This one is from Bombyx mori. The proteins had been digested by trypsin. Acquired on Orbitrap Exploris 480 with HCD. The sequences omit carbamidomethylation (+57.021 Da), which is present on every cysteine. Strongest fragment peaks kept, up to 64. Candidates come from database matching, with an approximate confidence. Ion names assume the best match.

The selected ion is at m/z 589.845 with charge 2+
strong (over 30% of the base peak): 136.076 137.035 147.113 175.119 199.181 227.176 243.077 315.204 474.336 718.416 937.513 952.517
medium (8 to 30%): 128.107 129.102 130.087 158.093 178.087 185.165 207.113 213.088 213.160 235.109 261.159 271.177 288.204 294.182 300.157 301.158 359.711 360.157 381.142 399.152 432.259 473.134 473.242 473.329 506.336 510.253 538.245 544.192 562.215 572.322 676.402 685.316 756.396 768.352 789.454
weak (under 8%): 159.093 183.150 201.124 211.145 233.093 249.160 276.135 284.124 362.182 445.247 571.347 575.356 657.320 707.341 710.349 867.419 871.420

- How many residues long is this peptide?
  The peptide has 10 residues.

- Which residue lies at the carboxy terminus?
  K, lysine.

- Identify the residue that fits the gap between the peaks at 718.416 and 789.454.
  Difference 71.038, in line with alanine (A) (residue mass 71.037).

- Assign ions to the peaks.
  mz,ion
147.113,y1
506.336,y4
718.416,y6
359.711,y6^2
789.454,y7
952.517,y8
227.176,b2
129.102,y1-18
130.087,y1-17
199.181,a2
284.124,int APD
360.157,int PDF
445.247,int LYAP
473.242,int PDFL
136.076,immonium Y

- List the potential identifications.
  LLYAPDFLVK, very strong

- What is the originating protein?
  Carboxylic ester hydrolase (Bmcce-4a, D2KWB9), residues 129 to 138 (not unique: other genes encoding it, 1).